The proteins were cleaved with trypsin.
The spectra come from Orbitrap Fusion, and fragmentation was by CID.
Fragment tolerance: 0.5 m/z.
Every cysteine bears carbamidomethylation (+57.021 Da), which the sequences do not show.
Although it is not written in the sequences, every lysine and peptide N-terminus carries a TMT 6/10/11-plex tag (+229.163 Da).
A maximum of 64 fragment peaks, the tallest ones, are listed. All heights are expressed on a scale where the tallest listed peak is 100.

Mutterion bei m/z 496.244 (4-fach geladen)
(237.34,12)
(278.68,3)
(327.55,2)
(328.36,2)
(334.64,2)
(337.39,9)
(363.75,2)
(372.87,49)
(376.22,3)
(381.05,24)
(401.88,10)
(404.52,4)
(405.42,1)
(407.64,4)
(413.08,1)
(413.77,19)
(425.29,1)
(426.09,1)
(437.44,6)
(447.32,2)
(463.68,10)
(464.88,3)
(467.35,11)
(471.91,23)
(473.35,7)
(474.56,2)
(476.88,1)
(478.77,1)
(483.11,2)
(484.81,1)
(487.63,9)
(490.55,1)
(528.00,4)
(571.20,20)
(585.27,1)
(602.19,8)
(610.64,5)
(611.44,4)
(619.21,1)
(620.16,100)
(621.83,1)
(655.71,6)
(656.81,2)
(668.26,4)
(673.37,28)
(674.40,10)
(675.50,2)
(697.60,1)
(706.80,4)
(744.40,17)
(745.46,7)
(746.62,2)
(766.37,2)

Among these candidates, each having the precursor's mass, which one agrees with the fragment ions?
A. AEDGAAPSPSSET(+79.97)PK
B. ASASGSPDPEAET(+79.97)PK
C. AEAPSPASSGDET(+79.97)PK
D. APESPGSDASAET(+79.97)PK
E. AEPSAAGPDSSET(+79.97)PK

AEDGAAPSPSSET(+79.97)PK, listed as A. Looking at matched b and y ions, we get 12 for A, 4 for B, 4 for C, 4 for D and 6 for E.

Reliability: 95%
Identified fragments: 376.22 [y1] | 473.35 [y2] | 237.34 [y2^2] | 528.00 [y7^2] | 620.16 [y9^2] | 602.19 [b4] | 673.37 [b5] | 337.39 [b5^2] | 744.40 [b6] | 372.87 [b6^2] | 278.68 [y3-98^2] | 766.37 [y4-17] | 571.20 [y8^2 or y9-98^2] | 471.91 [precursor-98^4] | 674.40 [b5 iso1] | 745.46 [b6 iso1]